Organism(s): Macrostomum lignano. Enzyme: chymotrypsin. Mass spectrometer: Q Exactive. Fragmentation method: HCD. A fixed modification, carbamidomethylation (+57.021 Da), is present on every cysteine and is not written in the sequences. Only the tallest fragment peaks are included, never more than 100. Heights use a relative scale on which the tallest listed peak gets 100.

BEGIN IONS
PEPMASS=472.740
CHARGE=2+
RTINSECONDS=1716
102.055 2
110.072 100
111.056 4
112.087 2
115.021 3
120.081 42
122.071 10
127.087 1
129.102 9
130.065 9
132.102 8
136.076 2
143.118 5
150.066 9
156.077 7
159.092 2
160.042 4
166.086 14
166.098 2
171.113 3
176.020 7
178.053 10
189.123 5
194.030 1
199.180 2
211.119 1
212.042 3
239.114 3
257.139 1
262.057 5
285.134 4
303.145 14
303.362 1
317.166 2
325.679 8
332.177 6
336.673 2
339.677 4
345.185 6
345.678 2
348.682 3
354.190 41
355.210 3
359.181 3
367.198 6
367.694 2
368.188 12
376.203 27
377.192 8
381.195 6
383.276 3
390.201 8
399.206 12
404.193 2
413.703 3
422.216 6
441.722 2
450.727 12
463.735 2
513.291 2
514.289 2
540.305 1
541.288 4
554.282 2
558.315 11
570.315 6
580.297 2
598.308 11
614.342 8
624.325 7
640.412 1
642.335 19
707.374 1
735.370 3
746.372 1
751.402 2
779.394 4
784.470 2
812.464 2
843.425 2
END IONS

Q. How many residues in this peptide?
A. Its length is 7 residues.

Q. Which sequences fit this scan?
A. TPRWTHF
Estimated probability: 0.99

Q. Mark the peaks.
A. immonium H = 110.07, immonium R-NH3 = 112.09, immonium F = 120.08, immonium W = 159.09, y1 = 166.09, a2 = 171.11, internal-TH-CO = 211.12, internal-TH = 239.11, y2-H2O = 285.13, y2 = 303.15, b3 = 355.21, b6-H2O^2 = 381.20, b6^2 = 390.20, y3 = 404.19, y6-NH3^2 = 413.70, y6^2 = 422.22, prec-H2O^2 = 463.74, a4 = 513.29, b4 = 541.29, a5 = 614.34, b5-H2O = 624.33, b5 = 642.34, y5 = 746.37, a6 = 751.40, b6 = 779.39, y6 = 843.43